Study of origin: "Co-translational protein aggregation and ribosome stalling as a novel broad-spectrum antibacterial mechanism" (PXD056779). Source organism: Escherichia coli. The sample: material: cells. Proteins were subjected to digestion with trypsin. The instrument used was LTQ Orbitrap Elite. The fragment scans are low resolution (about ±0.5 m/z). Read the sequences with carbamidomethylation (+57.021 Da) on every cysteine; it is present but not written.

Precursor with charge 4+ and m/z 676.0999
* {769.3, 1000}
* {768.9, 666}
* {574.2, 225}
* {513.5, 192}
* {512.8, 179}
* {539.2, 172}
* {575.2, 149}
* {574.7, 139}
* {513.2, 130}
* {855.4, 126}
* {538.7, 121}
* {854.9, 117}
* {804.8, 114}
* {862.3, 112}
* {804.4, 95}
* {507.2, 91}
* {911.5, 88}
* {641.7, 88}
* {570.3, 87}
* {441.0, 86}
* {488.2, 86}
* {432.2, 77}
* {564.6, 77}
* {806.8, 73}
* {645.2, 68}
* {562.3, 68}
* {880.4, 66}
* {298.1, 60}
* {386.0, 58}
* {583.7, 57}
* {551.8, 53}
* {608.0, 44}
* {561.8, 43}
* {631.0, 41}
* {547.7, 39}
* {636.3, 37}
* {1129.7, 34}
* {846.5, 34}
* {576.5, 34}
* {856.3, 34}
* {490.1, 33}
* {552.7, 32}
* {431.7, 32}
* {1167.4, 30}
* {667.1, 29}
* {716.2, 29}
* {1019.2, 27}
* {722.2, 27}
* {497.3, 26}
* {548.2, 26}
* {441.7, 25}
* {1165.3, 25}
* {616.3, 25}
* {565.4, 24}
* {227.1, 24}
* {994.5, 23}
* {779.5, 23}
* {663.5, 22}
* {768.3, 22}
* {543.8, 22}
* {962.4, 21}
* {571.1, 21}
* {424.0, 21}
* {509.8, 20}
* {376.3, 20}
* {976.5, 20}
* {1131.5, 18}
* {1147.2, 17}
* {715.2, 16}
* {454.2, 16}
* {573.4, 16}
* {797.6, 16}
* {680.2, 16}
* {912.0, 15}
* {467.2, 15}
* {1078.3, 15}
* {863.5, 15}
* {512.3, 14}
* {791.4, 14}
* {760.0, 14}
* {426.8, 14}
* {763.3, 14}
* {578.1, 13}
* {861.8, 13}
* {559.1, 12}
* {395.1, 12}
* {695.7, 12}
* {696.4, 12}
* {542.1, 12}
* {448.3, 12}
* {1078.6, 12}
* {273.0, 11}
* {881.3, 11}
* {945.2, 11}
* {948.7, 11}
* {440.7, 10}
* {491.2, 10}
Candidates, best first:
#1 M[Oxidation]FQQEVTITAPN[Deamidated]GLHTRPAAQFVK - 20%
#2 M[Oxidation]FQQEVTITAPNGLHTRPAAQ[Deamidated]FVK - 15%
Precursor neutral mass: 2700.370 Da
Matched peaks for the first candidate: 513.2 y14+++ | 570.3 y16+++ | 769.3 y14++ | 804.8 y15++ | 855.4 y16++ | 862.3 b7-H2O | 863.5 b7-H2O 13C | 880.4 b7 | 881.3 b7 13C | 911.5 y17++